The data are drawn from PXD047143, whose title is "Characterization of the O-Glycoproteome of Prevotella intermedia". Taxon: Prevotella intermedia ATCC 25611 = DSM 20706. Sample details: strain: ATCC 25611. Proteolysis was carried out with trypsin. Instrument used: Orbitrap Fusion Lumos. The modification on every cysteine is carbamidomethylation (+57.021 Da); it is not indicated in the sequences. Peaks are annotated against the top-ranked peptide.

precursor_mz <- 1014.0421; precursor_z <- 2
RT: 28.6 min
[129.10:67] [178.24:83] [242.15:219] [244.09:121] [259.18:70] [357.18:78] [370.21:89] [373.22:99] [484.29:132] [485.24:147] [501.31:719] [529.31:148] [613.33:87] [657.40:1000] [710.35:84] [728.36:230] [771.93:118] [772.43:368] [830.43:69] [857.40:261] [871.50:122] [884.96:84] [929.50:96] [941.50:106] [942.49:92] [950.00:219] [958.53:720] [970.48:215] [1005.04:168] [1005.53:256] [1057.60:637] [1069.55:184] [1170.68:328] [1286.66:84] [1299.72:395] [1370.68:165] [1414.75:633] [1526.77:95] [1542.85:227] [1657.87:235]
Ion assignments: {"y4": 501.31, "y6": 657.40, "y7": 772.43, "y8": 871.50, "y9": 958.53, "y10": 1057.60, "y10^2+": 529.31, "y11": 1170.68, "y12": 1299.72, "y13": 1414.75, "y14": 1542.85, "y14^2+": 771.93, "y15": 1657.87, "b3": 242.15, "b4": 370.21, "b5": 485.24, "b6": 613.33, "b7": 728.36, "b8": 857.40, "b9": 970.48, "b10": 1069.55, "b13": 1370.68, "b15": 1526.77, "y1-H2O": 129.10, "y4-NH3": 484.29, "y9-NH3": 941.50, "y16-NH3^2+": 884.96, "b7-H2O": 710.35, "a9": 942.49, "parent-H2O^2+": 1005.04, "parent-NH3^2+": 1005.53, "internal-QD": 244.09, "internal-LQD": 357.18}
Best hit: AGLQDKDEIVSVDGVPTRK
Confidence: 0.99
Mods: none
Molecular formula: C86H147N25O31
Monoisotopic mass: 2026.0695 Da
Cleavages seen: 12 of 18
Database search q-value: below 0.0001
Source protein: Peptidase (CTM62_09230, A0A2D3L8Z5)
Species: Prevotella intermedia
Observed mass: 2026.070 Da
Residues the ladder does not order: A1-L3, G14-V15, P16-K19